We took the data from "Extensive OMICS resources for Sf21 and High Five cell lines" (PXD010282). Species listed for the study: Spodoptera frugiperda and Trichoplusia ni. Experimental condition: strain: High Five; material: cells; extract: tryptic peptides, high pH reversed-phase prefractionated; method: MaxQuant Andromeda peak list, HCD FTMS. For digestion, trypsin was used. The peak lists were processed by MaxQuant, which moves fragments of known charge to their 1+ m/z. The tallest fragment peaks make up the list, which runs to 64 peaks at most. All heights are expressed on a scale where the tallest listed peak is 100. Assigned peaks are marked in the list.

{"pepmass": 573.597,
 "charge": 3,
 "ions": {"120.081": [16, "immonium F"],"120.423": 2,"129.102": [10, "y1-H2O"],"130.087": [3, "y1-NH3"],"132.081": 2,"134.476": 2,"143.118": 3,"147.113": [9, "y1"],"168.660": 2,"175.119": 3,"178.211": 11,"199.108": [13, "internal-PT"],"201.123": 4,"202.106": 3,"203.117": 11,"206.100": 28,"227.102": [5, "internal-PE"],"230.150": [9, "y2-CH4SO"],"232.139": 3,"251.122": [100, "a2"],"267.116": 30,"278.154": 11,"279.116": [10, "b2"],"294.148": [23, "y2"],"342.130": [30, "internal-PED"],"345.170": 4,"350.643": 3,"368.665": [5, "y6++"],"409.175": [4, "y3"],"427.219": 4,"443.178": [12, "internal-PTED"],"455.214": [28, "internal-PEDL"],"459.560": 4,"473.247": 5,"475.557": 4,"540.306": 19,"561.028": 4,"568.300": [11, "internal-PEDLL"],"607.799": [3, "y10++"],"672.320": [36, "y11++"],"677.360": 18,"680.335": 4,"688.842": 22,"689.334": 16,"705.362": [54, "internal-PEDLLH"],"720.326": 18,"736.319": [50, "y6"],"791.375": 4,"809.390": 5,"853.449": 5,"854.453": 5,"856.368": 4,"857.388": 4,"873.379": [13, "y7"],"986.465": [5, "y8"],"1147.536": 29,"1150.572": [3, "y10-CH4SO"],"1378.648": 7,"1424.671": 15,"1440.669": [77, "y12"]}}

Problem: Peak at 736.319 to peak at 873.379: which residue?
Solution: The difference is 137.060, which corresponds to histidine (H), residue mass 137.059.

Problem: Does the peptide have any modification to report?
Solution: Yes, the following: oxidation on M13.

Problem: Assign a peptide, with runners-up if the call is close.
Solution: MFPEDLLHPTEDM(+15.99)K
How sure: very high

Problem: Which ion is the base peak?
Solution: m/z 251.122 is a2: the first 2 residues (MF), charge 1+, minus CO.

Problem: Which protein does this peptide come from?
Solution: Sortilin-related receptor (LOC113495973, A0A7E5VR08, Trichoplusia ni), residues 2201 to 2214.